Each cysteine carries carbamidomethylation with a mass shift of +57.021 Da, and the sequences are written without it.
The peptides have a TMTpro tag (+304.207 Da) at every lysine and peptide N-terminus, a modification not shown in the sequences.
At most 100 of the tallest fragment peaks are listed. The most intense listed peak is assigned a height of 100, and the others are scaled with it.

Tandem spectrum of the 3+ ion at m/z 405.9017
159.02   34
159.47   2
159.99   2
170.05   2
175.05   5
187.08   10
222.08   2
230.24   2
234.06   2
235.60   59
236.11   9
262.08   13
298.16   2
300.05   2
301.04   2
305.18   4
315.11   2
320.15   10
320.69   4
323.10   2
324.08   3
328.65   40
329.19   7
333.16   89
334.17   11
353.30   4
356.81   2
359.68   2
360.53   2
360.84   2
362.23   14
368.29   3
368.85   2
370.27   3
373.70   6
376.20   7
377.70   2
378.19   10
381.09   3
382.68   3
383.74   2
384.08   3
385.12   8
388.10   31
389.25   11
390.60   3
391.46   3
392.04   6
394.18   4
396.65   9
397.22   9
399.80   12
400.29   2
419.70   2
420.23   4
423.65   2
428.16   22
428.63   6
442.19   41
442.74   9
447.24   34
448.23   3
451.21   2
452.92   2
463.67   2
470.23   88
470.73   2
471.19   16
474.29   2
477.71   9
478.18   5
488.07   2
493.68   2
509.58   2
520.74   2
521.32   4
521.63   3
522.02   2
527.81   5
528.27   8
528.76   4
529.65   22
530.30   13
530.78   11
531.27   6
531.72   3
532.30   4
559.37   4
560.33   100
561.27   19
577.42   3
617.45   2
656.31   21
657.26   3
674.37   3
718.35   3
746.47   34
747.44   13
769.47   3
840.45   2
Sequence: AALWHASR
How sure: 0.99
Competing matches: n/a
Elemental formula: C49[13C]7H87N15[15N]2O13; Monoisotopic mass: 1214.6845 Da; Mass error: -1.0 ppm; Cleavages seen: 7 of 7; Taxon: Streptomyces formicae; Neutral mass: 1214.683 Da; Stretches of unproven order: none
Peaks accounted for: 159.02: W immonium, 175.05: y1, 235.60: y4++, 262.08: y2, 320.15: y5-NH3++ or y5-H2O++, 328.65: y5++, 333.16: y3, 376.20: b1, 442.19: b5++, 447.24: b2, 448.23: b2 isotope, 470.23: y4, 477.71: b6++, 521.32: b7++, 560.33: b3, 561.27: b3 isotope, 656.31: y5, 657.26: y5 isotope, 746.47: b4, 747.44: b4 isotope, 769.47: y6, 840.45: y7

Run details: Sample from Streptomyces formicae. Experimental condition: material: whole-cell biomass; medium: SFM agar; time: 5 days growth. The proteins underwent trypsin digestion. Fragmentation: CID; instrument: Orbitrap Eclipse. MS2 resolution: low (0.5 m/z tolerance).